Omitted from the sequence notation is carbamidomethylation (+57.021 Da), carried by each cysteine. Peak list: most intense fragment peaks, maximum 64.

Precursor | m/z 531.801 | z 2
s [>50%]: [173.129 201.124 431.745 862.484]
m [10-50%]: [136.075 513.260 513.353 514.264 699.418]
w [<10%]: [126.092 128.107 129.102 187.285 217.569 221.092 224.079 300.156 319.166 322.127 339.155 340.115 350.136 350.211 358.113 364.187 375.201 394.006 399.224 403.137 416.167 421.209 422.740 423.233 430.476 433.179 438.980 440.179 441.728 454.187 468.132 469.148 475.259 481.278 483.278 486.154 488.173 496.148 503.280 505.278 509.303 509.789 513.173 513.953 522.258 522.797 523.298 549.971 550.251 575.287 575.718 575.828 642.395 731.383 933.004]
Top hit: TVYGEPRKL - 0.99
PTMs: none
Share of listed intensity explained: 81%
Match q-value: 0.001
Protein: Melanoma-associated antigen 4 (MAGEA4, P43358)
Protein positions: 238-246
Taxon: Homo sapiens
Observed mass: 1061.587 Da
Peak assignments:
* 136.075 = immonium Y
* 173.129 = a2
* 201.124 = b2
* 221.092 = int YG
* 350.136 = int YGE
* 350.211 = y6^2
* 364.187 = b3
* 421.209 = b4
* 422.740 = y7-18^2
* 423.233 = y7-17^2
* 431.745 = y7^2
* 481.278 = y8^2
* 513.353 = y4
* 522.258 = a5
* 522.797 = parent-18^2
* 523.298 = parent-18^2 isotope
* 550.251 = b5
* 642.395 = y5
* 699.418 = y6
* 862.484 = y7

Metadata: Organism(s): Homo sapiens. Conditions of this sample: strain: A375; material: melanoma cells; genotype: wild type; extract: MHC class I immunopeptides (mild acid elution); method: Orbitrap Astral, data dependent acquisition. Was there a digestion step? No, the peptides were measured without protease treatment. Fragmentation mode: HCD.